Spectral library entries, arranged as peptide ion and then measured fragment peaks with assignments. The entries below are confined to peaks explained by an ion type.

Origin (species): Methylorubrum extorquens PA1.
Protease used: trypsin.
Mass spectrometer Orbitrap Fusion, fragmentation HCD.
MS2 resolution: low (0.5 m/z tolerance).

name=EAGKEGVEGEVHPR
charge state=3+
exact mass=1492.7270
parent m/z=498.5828
M/Z;Rel. Int.;ion
175.15;22;y1
201.11;23;b2
205.14;25;y3++
272.14;61;y2
409.26;56;y3
462.01;24;y8++
492.65;100;parent-H2O+++
508.44;38;y4
637.47;19;y5
647.42;21;y12++
683.06;17;y13++
694.43;46;y6
823.46;25;y7
Assignment confidence: 0.99

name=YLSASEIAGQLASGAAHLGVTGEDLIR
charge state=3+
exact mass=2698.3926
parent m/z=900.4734
M/Z;Rel. Int.;ion
136.11;29;immonium Y
249.15;83;a2
277.08;28;b2
346.23;9;b3-H2O
401.10;11;y3
470.39;8;y14+++
522.18;9;b5
704.73;7;y14++
748.72;26;y15++
784.41;20;y16++
803.16;11;y7
933.32;85;y19++
959.50;23;y9
968.83;100;y20++
1025.46;49;y21++
1072.67;14;y10
1089.94;30;y22++
1133.39;41;b11 or y23++
1212.06;9;y25++
1280.77;7;y12
1351.86;10;y13
Assignment confidence: 0.99

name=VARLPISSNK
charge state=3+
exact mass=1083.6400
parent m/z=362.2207
M/Z;Rel. Int.;ion
129.15;100;y1-H2O
147.02;37;y1
244.05;14;y2-NH3
261.14;33;y2
269.47;72;b5++
327.17;58;b3
348.11;15;y3
368.97;40;b7++
412.31;17;a4
435.24;58;y4
436.17;16;y4 13C
440.24;64;b4
493.27;14;y9++
Assignment confidence: 0.99